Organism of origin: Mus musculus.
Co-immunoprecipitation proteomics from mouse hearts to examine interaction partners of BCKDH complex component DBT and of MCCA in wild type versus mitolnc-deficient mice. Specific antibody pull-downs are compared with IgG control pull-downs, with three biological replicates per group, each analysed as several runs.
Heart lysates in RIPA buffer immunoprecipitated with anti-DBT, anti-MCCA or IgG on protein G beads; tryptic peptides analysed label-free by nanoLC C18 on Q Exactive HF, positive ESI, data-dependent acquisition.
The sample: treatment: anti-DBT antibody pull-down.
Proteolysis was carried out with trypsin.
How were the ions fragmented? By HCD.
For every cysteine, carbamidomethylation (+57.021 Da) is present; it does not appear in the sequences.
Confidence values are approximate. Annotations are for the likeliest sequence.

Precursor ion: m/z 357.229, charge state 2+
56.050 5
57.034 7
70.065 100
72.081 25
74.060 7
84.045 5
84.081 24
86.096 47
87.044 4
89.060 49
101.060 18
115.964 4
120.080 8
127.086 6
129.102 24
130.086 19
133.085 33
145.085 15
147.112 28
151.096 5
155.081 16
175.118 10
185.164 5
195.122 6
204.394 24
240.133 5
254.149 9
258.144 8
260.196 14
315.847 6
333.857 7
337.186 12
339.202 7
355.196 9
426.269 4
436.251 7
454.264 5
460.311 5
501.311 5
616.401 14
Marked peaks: 147.112 is y1 +K, 260.196 is y2 +L, 460.311 is y4 +TV, 616.401 is y6 +GV, 155.081 is b2 +PG, 254.149 is b3 +V, 355.196 is b4 +T, 454.264 is b5 +V, 129.102 is y1-H2O, 130.086 is y1-NH3, 337.186 is b4-H2O, 436.251 is b5-H2O, 127.086 is a2, 426.269 is a5, 240.133 is int GVT-H2O, 258.144 is int GVT, 70.065 is immonium P, 72.081 is immonium V, 74.060 is immonium T, 84.081 is immonium K-NH3, 86.096 is immonium L/I
Candidates, best first: {"PGVTVLK": "99%"}
Molecular formula: C33H60N8O9
Bond coverage: 6 of 6
Source protein: Myosin-binding protein C, cardiac-type (Mybpc3, Q3UIK0)
Residues: 2-8
Protein's organism: Mus musculus
Measured neutral mass: 712.443 Da
Residues the ladder does not order: none